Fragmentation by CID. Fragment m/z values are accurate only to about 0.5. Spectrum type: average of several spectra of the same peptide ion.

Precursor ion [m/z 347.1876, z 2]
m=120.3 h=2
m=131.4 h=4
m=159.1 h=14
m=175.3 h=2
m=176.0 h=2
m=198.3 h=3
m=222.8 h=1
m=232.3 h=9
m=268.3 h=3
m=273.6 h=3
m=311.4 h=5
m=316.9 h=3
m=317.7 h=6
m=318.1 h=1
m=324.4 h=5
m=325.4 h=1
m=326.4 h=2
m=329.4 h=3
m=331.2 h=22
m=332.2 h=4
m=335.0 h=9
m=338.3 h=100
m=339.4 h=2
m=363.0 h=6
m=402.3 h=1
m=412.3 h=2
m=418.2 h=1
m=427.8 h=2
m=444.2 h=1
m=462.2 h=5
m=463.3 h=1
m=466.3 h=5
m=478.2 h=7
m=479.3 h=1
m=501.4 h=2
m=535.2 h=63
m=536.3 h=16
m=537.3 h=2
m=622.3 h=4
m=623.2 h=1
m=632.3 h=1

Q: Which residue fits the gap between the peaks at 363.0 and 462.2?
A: A residue mass of 99.1, that of valine (V), matches the observed gap of 99.2.

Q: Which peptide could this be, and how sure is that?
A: ASGFVGR (very high)

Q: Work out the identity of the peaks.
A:
ion	m/z
y2	232.3
y3	331.2
y4	478.2
y5	535.2
y5++	268.3
y6	622.3
b2	159.1
b4	363.0
b5	462.2
a4	335.0
p-H2O++	338.3
b5 isotope	463.3
y4 isotope	479.3
y5 isotope	536.3
y6 isotope	623.2

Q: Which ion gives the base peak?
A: m/z 338.3 corresponds to p-H2O++, i.e. the whole peptide after loss of water.

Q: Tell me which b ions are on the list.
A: b2, b4 and b5.